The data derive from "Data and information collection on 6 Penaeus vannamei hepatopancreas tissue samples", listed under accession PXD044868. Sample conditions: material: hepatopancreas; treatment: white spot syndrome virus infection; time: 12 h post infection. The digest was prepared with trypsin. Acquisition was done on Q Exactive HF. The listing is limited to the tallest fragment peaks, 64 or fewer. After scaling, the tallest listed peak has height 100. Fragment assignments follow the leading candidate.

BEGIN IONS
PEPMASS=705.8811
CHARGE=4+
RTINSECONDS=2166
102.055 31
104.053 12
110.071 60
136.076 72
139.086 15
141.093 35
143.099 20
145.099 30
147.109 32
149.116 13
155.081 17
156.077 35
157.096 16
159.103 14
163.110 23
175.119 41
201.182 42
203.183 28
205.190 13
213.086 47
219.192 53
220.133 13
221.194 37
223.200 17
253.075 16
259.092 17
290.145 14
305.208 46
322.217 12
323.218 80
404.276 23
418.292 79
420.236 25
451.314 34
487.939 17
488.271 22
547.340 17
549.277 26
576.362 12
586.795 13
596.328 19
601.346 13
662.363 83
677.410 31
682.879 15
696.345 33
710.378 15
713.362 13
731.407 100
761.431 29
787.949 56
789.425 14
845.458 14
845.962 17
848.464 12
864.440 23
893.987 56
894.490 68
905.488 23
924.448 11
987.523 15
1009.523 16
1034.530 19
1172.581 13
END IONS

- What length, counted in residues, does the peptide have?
  Length: 22 residues.

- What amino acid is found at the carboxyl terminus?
  Arginine (R)

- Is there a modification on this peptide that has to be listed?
  Yes. To be listed: an iTRAQ 8-plex tag on the N-terminus.

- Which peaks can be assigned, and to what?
  m/z 175.119: y1 +R
m/z 601.346: y10^2
m/z 682.879: y11^2 +Y
m/z 731.407: y12^2 +P
m/z 487.939: y12^3
m/z 787.949: y13^2 +L
m/z 845.458: y14^2 +D
m/z 893.987: y15^2 +P
m/z 596.328: y15^3
m/z 418.292: b1 +[iTRAQ8plex]-I
m/z 547.340: b2 +E
m/z 662.363: b3 +D
m/z 761.431: b4 +V
m/z 848.464: b5 +S
m/z 905.488: b6 +G
m/z 1034.530: b7 +E
m/z 102.055: imm. E
m/z 110.071: imm. H
m/z 136.076: imm. Y
m/z 488.271: y12^3 M+1
m/z 845.962: y14^2 M+1
m/z 894.490: y15^2 M+1

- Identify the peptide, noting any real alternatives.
  [iTRAQ8plex]-IEDVSGEPDLPYHTVHRPSIVR
Probability: 99%
Other possibilities: none

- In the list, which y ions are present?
  y1, y10, y11, y12, y13, y14 and y15.

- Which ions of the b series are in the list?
  b1, b2, b3, b4, b5, b6 and b7.